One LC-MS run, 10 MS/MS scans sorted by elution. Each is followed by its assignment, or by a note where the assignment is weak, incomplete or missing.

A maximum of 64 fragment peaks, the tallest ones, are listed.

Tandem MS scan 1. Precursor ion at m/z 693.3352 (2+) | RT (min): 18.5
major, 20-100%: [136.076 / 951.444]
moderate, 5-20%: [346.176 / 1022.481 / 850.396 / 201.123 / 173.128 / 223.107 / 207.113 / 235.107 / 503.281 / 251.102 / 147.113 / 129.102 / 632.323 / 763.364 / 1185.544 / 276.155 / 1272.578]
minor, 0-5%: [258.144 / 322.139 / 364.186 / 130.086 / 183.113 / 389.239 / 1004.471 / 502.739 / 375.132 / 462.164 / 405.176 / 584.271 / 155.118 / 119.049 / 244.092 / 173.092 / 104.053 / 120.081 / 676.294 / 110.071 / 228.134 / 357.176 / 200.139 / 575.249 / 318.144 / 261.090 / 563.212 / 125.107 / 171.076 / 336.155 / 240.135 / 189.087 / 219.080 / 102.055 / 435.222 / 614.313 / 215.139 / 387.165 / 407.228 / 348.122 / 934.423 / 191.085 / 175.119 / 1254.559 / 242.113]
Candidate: LSYATSMENIKE
Reliability: 99%
Chemical formula: C59H96N14O22S; Precursor mass error: +1.0 ppm; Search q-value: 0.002; Protein: Aminotransferase (SAMN05660923_01551, A0A1H2Y8P3); Neutral mass: 1384.656 Da
Explained peaks: 136.076 Y immonium | 951.444 y8 | 346.176 b3-H2O | 1022.481 y9 | 850.396 y7 | 201.123 b2 | 173.128 a2 | 223.107 int SY-CO | 207.113 int YA-CO | 235.107 int YA | 503.281 y4 | 251.102 int SY | 632.323 y5 | 763.364 y6 | 1185.544 y10 | 276.155 y2 | 1272.578 y11 | 258.144 y2-H2O | 322.139 int SYA | 364.186 b3 | 183.113 b2-H2O | 389.239 y3 | 1004.471 y9-H2O | 502.739 y9-H2O++ | 375.132 int MEN | 462.164 int SMEN | 584.271 y10-H2O++ | 244.092 int EN | 173.092 int AT | 104.053 M immonium | 228.134 int NI | 357.176 int ENI | 200.139 int NI-CO | 318.144 int YAT-H2O | 261.090 int ME | 171.076 int TS-H2O | 336.155 int YAT | 189.087 int TS | 219.080 int SM | 102.055 E immonium | 435.222 b4 | 614.313 y5-H2O | 407.228 a4 | 348.122 int SME | 934.423 y8-NH3 | 191.085 int SM-CO | 1254.559 y11-H2O

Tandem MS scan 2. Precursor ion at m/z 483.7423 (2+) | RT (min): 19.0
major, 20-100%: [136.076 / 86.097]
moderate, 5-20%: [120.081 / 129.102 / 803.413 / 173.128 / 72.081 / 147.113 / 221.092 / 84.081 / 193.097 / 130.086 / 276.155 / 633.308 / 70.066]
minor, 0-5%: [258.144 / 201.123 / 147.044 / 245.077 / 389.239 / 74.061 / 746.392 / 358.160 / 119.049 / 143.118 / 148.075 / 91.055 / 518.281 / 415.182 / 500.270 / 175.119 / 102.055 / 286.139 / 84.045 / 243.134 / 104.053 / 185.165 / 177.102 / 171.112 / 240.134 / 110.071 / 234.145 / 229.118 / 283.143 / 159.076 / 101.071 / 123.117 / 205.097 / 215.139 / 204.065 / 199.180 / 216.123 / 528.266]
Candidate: YGLDQ[Deamidated]LEK
Reliability: 99%
Chemical formula: C43H67N9O16; Precursor mass error: -0.5 ppm; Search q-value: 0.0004; Protein: Aminotransferase (COPRO5265_1194, B5Y9Q5); Neutral mass: 965.470 Da
Explained peaks: 136.076 Y immonium | 86.097 L/I immonium | 129.102 y1-H2O | 803.413 y7 | 147.113 y1 | 221.092 b2 | 84.081 K-NH3 immonium | 193.097 a2 | 130.086 y1-NH3 | 276.155 y2 | 633.308 y5 | 258.144 y2-H2O | 201.123 int LD-CO | 245.077 int DQ[Deamidated] | 389.239 y3 | 746.392 y6 | 358.160 int LDQ[Deamidated] | 143.118 int GL-CO | 518.281 y4 | 415.182 int GLDQ[Deamidated] | 500.270 y4-H2O | 102.055 E immonium | 286.139 int GLD | 84.045 E-H2O immonium | 243.134 int Q[Deamidated]L | 171.112 int GL | 229.118 int LD | 215.139 int Q[Deamidated]L-CO

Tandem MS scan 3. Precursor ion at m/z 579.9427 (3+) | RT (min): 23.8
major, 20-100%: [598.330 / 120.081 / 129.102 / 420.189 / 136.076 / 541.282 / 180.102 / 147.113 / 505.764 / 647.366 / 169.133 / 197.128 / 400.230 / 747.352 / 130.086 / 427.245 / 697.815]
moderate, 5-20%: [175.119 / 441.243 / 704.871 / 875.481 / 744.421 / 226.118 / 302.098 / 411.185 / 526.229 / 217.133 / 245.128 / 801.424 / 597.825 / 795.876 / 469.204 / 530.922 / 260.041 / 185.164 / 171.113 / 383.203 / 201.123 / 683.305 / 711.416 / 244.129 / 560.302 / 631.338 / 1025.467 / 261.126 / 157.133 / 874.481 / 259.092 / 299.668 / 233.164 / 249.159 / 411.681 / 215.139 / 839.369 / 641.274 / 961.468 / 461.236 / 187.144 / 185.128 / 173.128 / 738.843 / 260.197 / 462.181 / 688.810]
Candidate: FPVLTEPDPSYHGLK plus a calcium ion in place of two protons (+37.947 Da), site not determined
Reliability: 90%
Protein: O-acetylhomoserine/O-acetylserine sulfhydrylase (Cthe_1842, A3DGI4); Neutral mass: 1736.806 Da
Explained peaks: 120.081 F immonium | 129.102 y1-H2O | 136.076 Y immonium | 147.113 y1 | 747.352 y13++ | 130.086 y1-NH3 | 697.815 y12++ | 526.229 y9++ | 217.133 a2 | 245.128 b2 | 801.424 y7 | 795.876 y14++ | 530.922 y14+++ | 641.274 y11++ | 738.843 y13-NH3++ | 260.197 y2 | 688.810 y12-H2O++

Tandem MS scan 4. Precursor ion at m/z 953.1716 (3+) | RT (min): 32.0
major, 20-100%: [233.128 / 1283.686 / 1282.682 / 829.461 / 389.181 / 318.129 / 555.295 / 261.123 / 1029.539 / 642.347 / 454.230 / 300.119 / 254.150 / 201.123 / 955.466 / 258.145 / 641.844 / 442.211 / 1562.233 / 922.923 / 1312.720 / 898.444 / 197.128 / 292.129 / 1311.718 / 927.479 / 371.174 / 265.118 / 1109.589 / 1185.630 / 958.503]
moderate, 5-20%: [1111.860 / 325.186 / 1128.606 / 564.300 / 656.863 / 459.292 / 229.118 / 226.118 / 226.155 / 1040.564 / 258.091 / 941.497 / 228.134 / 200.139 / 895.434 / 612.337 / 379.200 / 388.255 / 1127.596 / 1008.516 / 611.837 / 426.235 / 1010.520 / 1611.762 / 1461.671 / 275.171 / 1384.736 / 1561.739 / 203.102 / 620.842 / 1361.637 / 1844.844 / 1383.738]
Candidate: VPVSTK[Carbamidomethyl]EELSLAYTPGVAEPC[Carbamidomethyl]LAIQK
Reliability: 55%
Neutral mass: 2856.493 Da
Explained peaks: 1283.686 y12 iso1 | 1282.682 y12 | 829.461 y7 | 555.295 b10-H2O++ | 1029.539 y9 | 642.347 y12++ iso1 | 454.230 int PGVAE | 254.150 int PGV | 258.145 y2-NH3 | 641.844 y12++ | 442.211 int PC[Carbamidomethyl]LA | 1312.720 b12 iso1 | 197.128 b2 | 1311.718 b12 | 927.479 b8 | 371.174 int PC[Carbamidomethyl]L | 1109.589 b10-H2O | 1185.630 y11 | 958.503 y8 | 325.186 int PGVA | 1128.606 y10 | 564.300 b10++ | 459.292 y4 | 1040.564 b9 | 941.497 b18-H2O++ | 228.134 int GVA | 612.337 b11-H2O++ iso1 | 388.255 y3 | 1127.596 b10 | 611.837 b11-H2O++ | 275.171 y2 | 1384.736 y13 iso1 | 620.842 b11++ | 1383.738 y13

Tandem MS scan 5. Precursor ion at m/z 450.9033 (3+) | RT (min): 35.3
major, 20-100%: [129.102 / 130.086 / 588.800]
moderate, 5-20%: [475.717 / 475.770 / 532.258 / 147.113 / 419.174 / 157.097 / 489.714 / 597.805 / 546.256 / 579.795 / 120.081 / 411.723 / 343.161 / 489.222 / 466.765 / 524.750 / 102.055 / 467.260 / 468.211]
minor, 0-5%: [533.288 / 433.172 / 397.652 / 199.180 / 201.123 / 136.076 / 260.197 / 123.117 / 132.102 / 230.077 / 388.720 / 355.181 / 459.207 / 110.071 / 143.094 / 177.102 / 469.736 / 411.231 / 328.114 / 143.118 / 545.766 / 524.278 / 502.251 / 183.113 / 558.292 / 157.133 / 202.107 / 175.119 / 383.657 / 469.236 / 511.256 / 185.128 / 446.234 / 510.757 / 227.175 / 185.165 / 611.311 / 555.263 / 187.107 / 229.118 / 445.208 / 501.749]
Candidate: unknown
Neutral mass: 1349.688 Da

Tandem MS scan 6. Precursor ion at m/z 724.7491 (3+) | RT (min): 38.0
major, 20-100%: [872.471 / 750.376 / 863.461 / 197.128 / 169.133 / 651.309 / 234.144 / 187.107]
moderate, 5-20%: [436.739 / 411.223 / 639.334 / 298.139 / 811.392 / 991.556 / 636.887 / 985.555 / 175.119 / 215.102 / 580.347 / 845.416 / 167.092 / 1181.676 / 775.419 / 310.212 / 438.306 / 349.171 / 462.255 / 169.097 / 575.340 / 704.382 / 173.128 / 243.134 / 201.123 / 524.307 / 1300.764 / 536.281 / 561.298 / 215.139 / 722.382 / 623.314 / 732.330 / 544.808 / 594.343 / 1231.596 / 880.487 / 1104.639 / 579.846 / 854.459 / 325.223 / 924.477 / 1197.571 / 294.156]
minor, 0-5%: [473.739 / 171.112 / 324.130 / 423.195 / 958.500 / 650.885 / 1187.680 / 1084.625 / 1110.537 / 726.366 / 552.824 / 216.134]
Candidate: DVIEH[Carbamidomethyl]VIKPVIPAELLDSK
Reliability: 70%
Neutral mass: 2171.225 Da
Explained peaks: 872.471 y8 | 750.376 b6 | 863.461 b7 | 197.128 int PV | 169.133 int PV-CO | 651.309 b5 | 234.144 y2 | 187.107 a2 | 436.739 y8++ | 411.223 int IPAE | 639.334 int PAELLD | 298.139 int PAE | 991.556 b8 | 985.555 y9 | 215.102 b2 | 1181.676 y11 | 775.419 y7 | 310.212 int PVI | 438.306 int VIKP | 349.171 y3 | 462.255 y4 | 169.097 int PA | 575.340 y5 | 704.382 y6 | 243.134 int IE | 524.307 int PAELL | 1300.764 b11 | 536.281 int VIEH[Carbamidomethyl] | 215.139 int IE-CO | 722.382 a6 | 623.314 a5 | 544.808 b9++ | 594.343 b10++ | 854.459 y8-H2O | 325.223 int KPV | 294.156 int H[Carbamidomethyl]V | 324.130 int EH[Carbamidomethyl] | 423.195 int EH[Carbamidomethyl]V | 650.885 b11++ | 1187.680 b10 | 1084.625 y10 | 216.134 y2-H2O

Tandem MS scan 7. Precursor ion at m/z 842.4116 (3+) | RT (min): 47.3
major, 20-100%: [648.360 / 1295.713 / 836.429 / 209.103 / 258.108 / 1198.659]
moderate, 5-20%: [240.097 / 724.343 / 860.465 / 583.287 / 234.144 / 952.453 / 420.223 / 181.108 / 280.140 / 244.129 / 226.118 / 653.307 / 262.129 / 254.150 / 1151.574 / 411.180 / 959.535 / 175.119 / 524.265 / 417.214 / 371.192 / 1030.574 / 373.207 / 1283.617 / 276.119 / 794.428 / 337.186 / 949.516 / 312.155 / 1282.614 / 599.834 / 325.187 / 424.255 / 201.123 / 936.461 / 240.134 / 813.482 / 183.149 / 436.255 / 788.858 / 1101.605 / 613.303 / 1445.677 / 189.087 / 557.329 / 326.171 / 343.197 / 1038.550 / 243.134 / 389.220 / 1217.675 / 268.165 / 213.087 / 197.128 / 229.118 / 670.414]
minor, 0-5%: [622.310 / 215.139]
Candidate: HAAMLEALDKYMSDIPGVYWSK
Reliability: 99%
Chemical formula: C115H173N27O33S2; Precursor mass error: -0.0 ppm; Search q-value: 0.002; Protein: Aminotransferase, class I (COPRO5265_0556, B5Y814); Neutral mass: 2524.213 Da
Explained peaks: 836.429 y7 | 209.103 b2 | 724.343 b7 | 583.287 y4 | 234.144 y2 | 952.453 b9 | 420.223 y3 | 181.108 a2 | 280.140 b3 | 653.307 b6 | 262.129 b3-H2O | 254.150 int PGV | 1151.574 y10 | 411.180 b4 | 524.265 b5 | 417.214 int PGVY | 1283.617 y11 iso1 | 949.516 y8 | 1282.614 y11 | 788.858 b14++ | 613.303 b11-H2O++ | 1445.677 y12 | 326.171 int DIP | 268.165 int IPG | 622.310 b11++

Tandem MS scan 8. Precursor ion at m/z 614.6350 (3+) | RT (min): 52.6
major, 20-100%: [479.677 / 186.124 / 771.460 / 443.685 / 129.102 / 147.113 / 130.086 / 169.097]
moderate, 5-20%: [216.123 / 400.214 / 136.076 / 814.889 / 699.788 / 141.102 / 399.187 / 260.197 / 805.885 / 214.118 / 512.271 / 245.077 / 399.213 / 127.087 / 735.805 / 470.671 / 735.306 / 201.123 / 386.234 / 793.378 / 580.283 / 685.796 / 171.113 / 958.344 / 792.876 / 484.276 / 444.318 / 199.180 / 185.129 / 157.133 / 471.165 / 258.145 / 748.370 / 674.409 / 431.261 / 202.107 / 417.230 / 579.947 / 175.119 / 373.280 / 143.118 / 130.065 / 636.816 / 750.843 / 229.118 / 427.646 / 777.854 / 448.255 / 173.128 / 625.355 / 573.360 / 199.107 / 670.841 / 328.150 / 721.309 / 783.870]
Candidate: NVDELFSDIPTEALLK and a potassium ion in place of a proton (+37.956 Da), position not fixed by the fragments
Reliability: 90%
Protein: Probable glycine dehydrogenase (decarboxylating) subunit 1 (gcvPA, B5Y9D4); Neutral mass: 1840.883 Da
Explained peaks: 186.124 a2 | 771.460 y7 | 129.102 y1-H2O | 147.113 y1 | 130.086 y1-NH3 | 814.889 y14++ | 399.187 int PTEA | 260.197 y2 | 805.885 y14-H2O++ | 214.118 b2 | 512.271 int PTEAL | 386.234 y7++ | 444.318 y4 | 748.370 y13-H2O++ | 674.409 y6 | 373.280 y3 | 625.355 int PTEALL | 573.360 y5 | 328.150 int PTE

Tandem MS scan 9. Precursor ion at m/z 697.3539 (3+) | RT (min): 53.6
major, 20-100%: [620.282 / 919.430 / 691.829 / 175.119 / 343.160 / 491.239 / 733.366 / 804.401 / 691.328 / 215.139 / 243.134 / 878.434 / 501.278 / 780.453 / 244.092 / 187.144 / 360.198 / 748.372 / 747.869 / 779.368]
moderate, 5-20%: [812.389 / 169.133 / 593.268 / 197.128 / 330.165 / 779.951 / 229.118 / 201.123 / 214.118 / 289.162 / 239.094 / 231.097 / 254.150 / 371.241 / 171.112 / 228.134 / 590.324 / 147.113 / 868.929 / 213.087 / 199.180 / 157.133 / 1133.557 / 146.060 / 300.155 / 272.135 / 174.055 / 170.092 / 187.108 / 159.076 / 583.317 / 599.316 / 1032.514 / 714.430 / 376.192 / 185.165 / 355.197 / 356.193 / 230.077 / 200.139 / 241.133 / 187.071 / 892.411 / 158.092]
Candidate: VNQ[Deamidated]IGTLTETLDAIEMANR
Reliability: 90%
Could also be: VN[Deamidated]QIGTLTETLDAIEMANR (prob. 10%)
The peaks do not settle the modification site.
Chemical formula: C87H148N24O33S; Precursor mass error: +1.8 ppm; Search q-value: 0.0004; Protein: Enolase (eno, A3DBQ5); Neutral mass: 2089.040 Da
Explained peaks (first sequence): 620.282 y5 | 919.430 y8 | 175.119 y1 | 343.160 b3 | 491.239 y4 | 733.366 y6 | 804.401 y7 | 360.198 y3 | 330.165 int TLD | 214.118 b2 | 289.162 y2 | 1133.557 y10 | 300.155 int Q[Deamidated]IG | 272.135 y2-NH3 | 1032.514 y9 | 158.092 y1-NH3

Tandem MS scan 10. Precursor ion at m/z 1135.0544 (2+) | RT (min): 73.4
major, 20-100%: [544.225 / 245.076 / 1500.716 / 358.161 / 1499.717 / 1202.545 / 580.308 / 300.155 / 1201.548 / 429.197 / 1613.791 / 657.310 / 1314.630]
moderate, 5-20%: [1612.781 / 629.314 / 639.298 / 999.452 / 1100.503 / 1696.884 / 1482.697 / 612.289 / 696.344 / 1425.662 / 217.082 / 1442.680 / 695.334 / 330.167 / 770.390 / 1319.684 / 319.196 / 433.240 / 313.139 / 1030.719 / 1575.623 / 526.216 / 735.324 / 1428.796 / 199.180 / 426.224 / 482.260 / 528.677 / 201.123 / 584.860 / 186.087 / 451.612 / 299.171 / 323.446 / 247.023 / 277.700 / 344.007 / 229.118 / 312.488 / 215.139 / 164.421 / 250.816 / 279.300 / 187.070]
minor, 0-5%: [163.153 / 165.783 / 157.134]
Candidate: DEIADIIGQITTNW[Trp->Kynurenin]DFNTAK
Reliability: 90%
Chemical formula: C99H153N25O36; Precursor mass error: +1.4 ppm; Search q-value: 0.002; Protein: Periplasmic sugar-binding protein (rbsB, B5Y8T2); Neutral mass: 2268.094 Da
Explained peaks: 544.225 b5 | 245.076 b2 | 1500.716 y13 iso1 | 358.161 b3 | 1499.717 y13 | 1202.545 y10 iso1 | 580.308 y5 | 300.155 int IAD | 1201.548 y10 | 429.197 b4 | 657.310 b6 | 1314.630 y11 | 1612.781 y14 | 629.314 a6 | 639.298 b6-H2O | 999.452 y8 | 1100.503 y9 | 1482.697 y13-NH3 | 1425.662 y12-NH3 | 217.082 a2 | 1442.680 y12 | 695.334 y6 | 330.167 a3 | 770.390 b7 | 319.196 y3 | 433.240 y4 | 526.216 b5-H2O | 201.123 y2-NH3 | 186.087 int GQ | 299.171 int IGQ | 229.118 int DI | 215.139 int IT | 187.070 int AD

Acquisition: Experimental condition: organism: SEM1b microbial consortium (Ruminiclostridium thermocellum, Coprothermobacter proteolyticus, Methanothermobacter thermautotrophicus and others); material: cells from culture; medium: spruce cellulose medium; time: 13 h. Proteins were proteolysed with trypsin. Mass spectrometer: Q Exactive. Fragmentation method: HCD.